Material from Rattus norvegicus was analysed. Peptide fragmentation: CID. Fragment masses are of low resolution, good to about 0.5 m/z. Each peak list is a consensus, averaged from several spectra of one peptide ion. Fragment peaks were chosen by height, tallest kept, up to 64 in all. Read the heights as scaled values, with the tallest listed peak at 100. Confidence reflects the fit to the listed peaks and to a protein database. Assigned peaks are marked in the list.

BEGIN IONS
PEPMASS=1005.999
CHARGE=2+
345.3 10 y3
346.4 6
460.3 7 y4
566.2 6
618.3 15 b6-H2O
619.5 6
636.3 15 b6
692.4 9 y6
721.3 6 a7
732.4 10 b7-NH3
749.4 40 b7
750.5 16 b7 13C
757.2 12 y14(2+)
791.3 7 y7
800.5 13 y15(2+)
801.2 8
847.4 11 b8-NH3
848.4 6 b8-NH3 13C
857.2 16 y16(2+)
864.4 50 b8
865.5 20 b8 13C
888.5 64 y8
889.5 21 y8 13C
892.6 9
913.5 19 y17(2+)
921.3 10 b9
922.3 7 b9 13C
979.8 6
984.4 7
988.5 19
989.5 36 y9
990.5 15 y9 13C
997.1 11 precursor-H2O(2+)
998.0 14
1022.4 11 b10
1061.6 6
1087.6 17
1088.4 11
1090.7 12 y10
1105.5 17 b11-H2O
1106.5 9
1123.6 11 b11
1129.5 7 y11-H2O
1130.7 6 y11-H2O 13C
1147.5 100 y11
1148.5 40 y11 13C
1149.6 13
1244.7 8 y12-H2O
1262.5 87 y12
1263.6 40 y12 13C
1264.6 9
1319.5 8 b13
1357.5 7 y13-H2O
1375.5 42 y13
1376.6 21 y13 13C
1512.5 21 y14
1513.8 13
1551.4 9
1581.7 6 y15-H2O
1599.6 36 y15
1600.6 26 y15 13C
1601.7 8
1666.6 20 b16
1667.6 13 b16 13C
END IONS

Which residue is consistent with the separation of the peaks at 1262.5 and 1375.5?
For a gap of 113.0, the match is leucine or isoleucine (L/I), with residue mass 113.1.

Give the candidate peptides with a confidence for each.
1) NALISHLDGTTPVCEDIGR	near certain

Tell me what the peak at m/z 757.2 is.
The identity of the m/z 757.2 peak is y14(2+): the last 14 residues (HLDGTTPVCEDIGR), charge 2+.

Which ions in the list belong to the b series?
b6, b7, b8, b9, b10, b11, b13 and b16.

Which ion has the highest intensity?
The peak at m/z 1147.5 is assigned to y11, which represents the last 11 residues (GTTPVCEDIGR), charge 1+.